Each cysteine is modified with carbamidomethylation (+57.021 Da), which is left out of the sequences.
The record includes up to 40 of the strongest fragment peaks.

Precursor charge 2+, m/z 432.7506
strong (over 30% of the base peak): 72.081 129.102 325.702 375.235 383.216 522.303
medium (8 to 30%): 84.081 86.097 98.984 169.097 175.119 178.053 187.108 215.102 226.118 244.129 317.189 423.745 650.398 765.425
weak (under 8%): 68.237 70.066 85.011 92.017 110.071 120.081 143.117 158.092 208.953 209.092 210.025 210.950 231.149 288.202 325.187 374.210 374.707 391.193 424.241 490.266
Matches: {"VDKFSIR": "very strong"}
Formula: C39H65N11O11 | Monoisotopic mass: 863.4865 Da | Error: +0.2 ppm | Cleavage: one end was not made by the enzyme
What each peak is: y1 = 175.119; y2 = 288.202; y3 = 375.235; y4 = 522.303; y5 = 650.398; y5 2+ = 325.702; y6 = 765.425; y6 2+ = 383.216; b2 = 215.102; b4 = 490.266; y1-NH3 = 158.092; y5-NH3 2+ = 317.189; y6-H2O 2+ = 374.210; y6-NH3 2+ = 374.707; b3-H2O = 325.187; a2 = 187.108; p-H2O 2+ = 423.745; p-NH3 2+ = 424.241; int. DK = 244.129; V immonium = 72.081; K-NH3 immonium = 84.081; L/I immonium = 86.097; F immonium = 120.081

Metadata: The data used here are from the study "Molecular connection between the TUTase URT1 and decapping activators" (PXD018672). Sample origin: Arabidopsis thaliana. Arabidopsis plants expressing tagged URT1 or a mutant form (m1URT1) were used for immunoprecipitation with formaldehyde crosslinking, followed by LC-MS/MS to find URT1 interacting proteins. Tagged-URT1 pull-downs were compared with control pull-downs from Col-0 or GFP-only plants. Digested with trypsin.